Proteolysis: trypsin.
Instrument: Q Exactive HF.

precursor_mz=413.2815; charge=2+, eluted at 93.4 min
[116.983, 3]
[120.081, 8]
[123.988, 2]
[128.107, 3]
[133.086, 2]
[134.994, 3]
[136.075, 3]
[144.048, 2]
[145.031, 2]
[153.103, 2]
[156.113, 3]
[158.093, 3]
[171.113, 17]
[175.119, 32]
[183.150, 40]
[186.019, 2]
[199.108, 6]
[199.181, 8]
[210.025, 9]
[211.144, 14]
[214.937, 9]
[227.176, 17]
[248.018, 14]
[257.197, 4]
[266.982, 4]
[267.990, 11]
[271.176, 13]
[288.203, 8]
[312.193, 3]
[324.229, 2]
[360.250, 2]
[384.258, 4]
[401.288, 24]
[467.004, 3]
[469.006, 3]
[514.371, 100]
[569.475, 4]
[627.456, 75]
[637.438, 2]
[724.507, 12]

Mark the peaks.
175.119 = y1 +R, 288.203 = y2 +L, 401.288 = y3 +L, 514.371 = y4 +L, 627.456 = y5 +I, 724.507 = y6 +P, 199.108 = b2 +TP, 312.193 = b3 +I, 158.093 = y1-NH3, 271.176 = y2-NH3, 384.258 = y3-NH3, 171.113 = a2, 183.150 = internal PI-CO, 199.181 = internal IL-CO, 211.144 = internal PI, 227.176 = internal IL, 324.229 = internal PIL

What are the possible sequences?
- TPILLLR (prob. 99%)

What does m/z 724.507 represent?
Identity of m/z 724.507: y6 - the last 6 residues (PILLLR), charge 1+.

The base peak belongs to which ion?
m/z 514.371 is identified as y4, representing the last 4 residues (LLLR), charge 1+.

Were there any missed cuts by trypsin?
Missed sites: 0.

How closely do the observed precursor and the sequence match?
Using the theoretical m/z of 413.2815, one obtains an error of +0.1 ppm.